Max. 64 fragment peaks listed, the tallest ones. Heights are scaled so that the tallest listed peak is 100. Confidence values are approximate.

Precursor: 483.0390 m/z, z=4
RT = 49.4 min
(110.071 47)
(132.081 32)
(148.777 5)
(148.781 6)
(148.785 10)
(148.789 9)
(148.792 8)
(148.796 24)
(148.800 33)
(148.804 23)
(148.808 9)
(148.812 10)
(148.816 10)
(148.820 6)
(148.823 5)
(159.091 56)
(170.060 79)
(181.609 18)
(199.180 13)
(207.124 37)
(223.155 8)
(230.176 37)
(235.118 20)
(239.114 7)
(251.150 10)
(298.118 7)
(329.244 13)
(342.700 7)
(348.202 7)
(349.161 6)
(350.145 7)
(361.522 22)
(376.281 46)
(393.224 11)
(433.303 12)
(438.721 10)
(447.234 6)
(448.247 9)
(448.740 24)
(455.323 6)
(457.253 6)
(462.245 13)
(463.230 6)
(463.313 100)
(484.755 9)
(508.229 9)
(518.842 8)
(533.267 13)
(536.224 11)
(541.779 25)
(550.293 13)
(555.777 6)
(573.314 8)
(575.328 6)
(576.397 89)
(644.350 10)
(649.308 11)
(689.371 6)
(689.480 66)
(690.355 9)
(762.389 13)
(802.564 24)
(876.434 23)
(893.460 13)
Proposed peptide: WQTHLINPHIILSK[TMT6plex] - 90%
Modifications: a TMT 6/10/11-plex tag on K14
Molecular formula: C88[13C]4H146N23[15N]O21
Precursor mass error: +3.6 ppm
Matched intensity: 53%
Backbone bonds with an ion: 6 of 13
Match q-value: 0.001
Measured neutral mass: 1928.127 Da
Matched peaks:
mz,ion
376.281,y1
463.313,y2
576.397,y3
689.480,y4
802.564,y5
518.842,y7++
893.460,b7
447.234,b7++
223.155,y2-H2O++
298.118,b2-NH3
536.224,b4-NH3
649.308,b5-NH3
762.389,b6-NH3
876.434,b7-NH3
438.721,b7-NH3++
555.777,b9-NH3++
207.124,internal PH-CO
235.118,internal PH
239.114,internal TH
251.150,internal HL
348.202,internal PHI
349.161,internal NPH
462.245,internal INPH
110.071,Imm-H
159.091,Imm-W

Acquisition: The biological material was derived from Escherichia coli. The sample: strain: DH5-alpha; material: cell lysate digest; medium: LB broth. Digestion enzyme: trypsin. Instrument = Orbitrap Fusion; fragmentation = HCD.